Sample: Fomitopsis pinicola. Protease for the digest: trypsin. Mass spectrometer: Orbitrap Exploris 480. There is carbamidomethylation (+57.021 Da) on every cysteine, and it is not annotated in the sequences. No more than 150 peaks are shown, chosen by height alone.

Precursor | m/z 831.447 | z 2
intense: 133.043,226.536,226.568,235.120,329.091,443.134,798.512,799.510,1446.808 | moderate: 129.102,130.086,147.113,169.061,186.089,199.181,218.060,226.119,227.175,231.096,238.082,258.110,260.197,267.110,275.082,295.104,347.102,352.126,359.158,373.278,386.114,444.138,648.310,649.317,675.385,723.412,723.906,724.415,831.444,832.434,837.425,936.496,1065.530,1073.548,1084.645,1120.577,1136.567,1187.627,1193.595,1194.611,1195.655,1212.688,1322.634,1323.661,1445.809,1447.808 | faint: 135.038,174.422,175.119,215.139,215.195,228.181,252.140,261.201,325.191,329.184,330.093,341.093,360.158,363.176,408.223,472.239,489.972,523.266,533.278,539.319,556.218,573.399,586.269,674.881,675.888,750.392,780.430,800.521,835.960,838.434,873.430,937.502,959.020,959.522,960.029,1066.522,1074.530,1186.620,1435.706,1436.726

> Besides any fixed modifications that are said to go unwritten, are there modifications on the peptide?
No, none.

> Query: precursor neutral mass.
1660.879 Da [(m/z − 1.00728) × 2].

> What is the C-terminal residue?
Arginine, written R.

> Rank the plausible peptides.
LLIEGAEVSLNYGQR (confidence 0.99)

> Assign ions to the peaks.
175.119 y1, 199.181 a2, 227.175 b2, 228.181 b2 M+1, 523.266 y4, 533.278 y9(2+), 750.392 y6, 831.444 precursor(2+), 837.425 y7, 838.434 y7 M+1, 936.496 y8, 937.502 y8 M+1, 1065.530 y9, 1136.567 y10, 1193.595 y11, 1322.634 y12, 1435.706 y13
Likely also present: EGCGGLTEQIPHQGLDPQSIILK (3+, m/z 830.76): 147.113 y1, 260.197 y2, 347.102 b3, 573.399 y5, 798.512 y7, 1445.809 y13